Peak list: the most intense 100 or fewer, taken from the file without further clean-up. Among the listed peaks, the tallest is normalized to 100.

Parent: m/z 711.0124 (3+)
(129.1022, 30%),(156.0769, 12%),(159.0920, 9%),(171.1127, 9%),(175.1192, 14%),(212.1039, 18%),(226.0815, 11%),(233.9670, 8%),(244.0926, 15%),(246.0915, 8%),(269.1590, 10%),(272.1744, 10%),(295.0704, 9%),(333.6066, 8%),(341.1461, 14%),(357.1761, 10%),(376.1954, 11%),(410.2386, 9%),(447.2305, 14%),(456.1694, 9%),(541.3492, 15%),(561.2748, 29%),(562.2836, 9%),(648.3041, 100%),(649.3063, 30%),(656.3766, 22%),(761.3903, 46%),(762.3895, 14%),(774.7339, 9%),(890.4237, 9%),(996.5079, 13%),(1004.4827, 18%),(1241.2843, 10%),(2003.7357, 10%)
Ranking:
  KIWLDPNEMNEISNANSR	99%
Molecular formula: C90H143N27O31S
Calculated monoisotopic mass: 2130.0164 Da
Explained intensity: 77%
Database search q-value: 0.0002
Stretches of unproven order: K1-L4, P6-E8, N16-S17
Fragment assignments:
| m/z | ion |
|---|---|
| 648.3041 | y6 |
| 761.3903 | y7 |
| 649.3063 | y6 13C |
| 561.2748 | y5 |
| 656.3766 | b5 |
| 1004.4827 | y9 |
| 212.1039 | internal PN |
| 541.3492 | b4 |
| 244.0926 | internal NE |
| 341.1461 | internal PNE |
| 175.1192 | y1 |
| 447.2305 | y4 |
| 762.3895 | y7 13C |
| 996.5079 | b8 |
| 376.1954 | y3 |
| 226.0815 | internal NE-H2O |
| 357.1761 | internal NEI |
| 890.4237 | y8 |
| 456.1694 | internal DPNE |
| 562.2836 | y5 13C |
| 159.0920 | imm W |
| 246.0915 | internal MN |

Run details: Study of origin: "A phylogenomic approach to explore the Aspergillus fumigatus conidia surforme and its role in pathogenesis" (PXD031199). Experimental condition: material: conidial surface peptides (trypsin shaving); medium: potato dextrose agar. Cleaved with trypsin. The measurements were made on Q Exactive HF.